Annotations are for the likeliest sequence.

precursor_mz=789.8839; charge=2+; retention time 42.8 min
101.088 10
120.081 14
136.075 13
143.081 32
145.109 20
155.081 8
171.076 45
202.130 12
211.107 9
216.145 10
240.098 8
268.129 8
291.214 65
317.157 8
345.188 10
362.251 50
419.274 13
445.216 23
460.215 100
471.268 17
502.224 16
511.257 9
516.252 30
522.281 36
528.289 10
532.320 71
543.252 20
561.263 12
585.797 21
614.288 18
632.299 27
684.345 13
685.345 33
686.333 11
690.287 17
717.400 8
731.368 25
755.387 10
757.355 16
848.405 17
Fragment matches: 291.21 -> y_1 +K(+144.10) | 362.25 -> y_2 +A | 522.28 -> y_3 +C(+57.02) | 685.35 -> y_4 +Y | 848.41 -> y_5 +Y | 216.15 -> b_1 +(+144.10)-A | 345.19 -> b_2 +E | 460.22 -> b_3 +D | 561.26 -> b_4 +T | 632.30 -> b_5 +A | 731.37 -> b_6 +V | 543.25 -> b_4-H2O | 614.29 -> b_5-H2O | 136.08 -> imm(Y) | 145.11 -> tag ion
Plausible peptides:
* (+144.10)-AEDTAVYYC(+57.02)AK(+144.10), probability 0.99
PTMs: an iTRAQ 4-plex tag on the N-terminus, carbamidomethylation on C9 and an iTRAQ 4-plex tag on K11 | Explained intensity: 51% | Backbone bonds with an ion: 10 of 10 | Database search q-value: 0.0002 | Order taken from the database: none

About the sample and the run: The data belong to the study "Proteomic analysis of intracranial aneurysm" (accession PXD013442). Sample species: Homo sapiens. The study examines the proteomic basis of intracranial aneurysm formation, rupture and subsequent cerebral vasospasm. Pooled brain vessel tissue and serum from three patient subgroups with intracranial aneurysm and a control group without cerebrovascular disorder were compared by iTRAQ labelling, with each run holding all four groups. Recorded for this sample: material: brain vessel tissue; groups in itraq mix: control and three intracranial aneurysm subgroups (pooled). The proteins underwent trypsin digestion. Setup: LTQ Orbitrap, HCD.